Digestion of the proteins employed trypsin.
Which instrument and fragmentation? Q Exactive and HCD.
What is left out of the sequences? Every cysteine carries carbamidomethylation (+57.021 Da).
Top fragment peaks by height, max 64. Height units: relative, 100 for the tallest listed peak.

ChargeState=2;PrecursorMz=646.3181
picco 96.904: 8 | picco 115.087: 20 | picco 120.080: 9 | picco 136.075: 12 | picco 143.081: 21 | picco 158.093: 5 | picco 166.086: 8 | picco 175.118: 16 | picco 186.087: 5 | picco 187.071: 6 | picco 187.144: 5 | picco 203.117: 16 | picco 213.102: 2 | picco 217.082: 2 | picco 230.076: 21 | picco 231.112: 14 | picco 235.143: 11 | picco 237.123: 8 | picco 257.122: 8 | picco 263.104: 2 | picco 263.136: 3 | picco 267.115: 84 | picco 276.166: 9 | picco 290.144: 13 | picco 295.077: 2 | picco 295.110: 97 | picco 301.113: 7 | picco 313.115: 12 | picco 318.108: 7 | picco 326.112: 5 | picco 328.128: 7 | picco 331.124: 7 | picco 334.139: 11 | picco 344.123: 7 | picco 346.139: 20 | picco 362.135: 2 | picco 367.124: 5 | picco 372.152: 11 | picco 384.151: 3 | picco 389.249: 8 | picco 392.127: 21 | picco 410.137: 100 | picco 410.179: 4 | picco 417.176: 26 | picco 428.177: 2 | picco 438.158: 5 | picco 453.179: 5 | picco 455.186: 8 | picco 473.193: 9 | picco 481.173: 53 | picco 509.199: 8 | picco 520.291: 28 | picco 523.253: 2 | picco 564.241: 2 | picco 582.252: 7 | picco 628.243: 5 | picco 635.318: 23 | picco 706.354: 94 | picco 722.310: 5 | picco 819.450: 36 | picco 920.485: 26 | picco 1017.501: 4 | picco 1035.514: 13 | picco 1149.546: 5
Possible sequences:
* AANDTIADMLTR - 99%
Chemical formula: C52H90N16O20S
Theoretical neutral mass: 1290.6238 Da
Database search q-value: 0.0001
Stretches of unproven order: none
Ion assignments: 706.354 -> y6 | 520.291 -> y4 | 920.485 -> y8 | 635.318 -> y5 | 143.081 -> b2 | 115.087 -> a2 | 175.118 -> y1 | 1035.514 -> y9 | 313.115 -> internal-NDT-H2O | 372.152 -> b4 | 276.166 -> y2 | 473.193 -> b5 | 455.186 -> b5-H2O | 257.122 -> b3 | 389.249 -> y3 | 318.108 -> internal-ADM | 331.124 -> internal-NDT | 301.113 -> internal-AND | 1149.546 -> y10 | 158.093 -> y1-NH3 | 1017.501 -> y9-H2O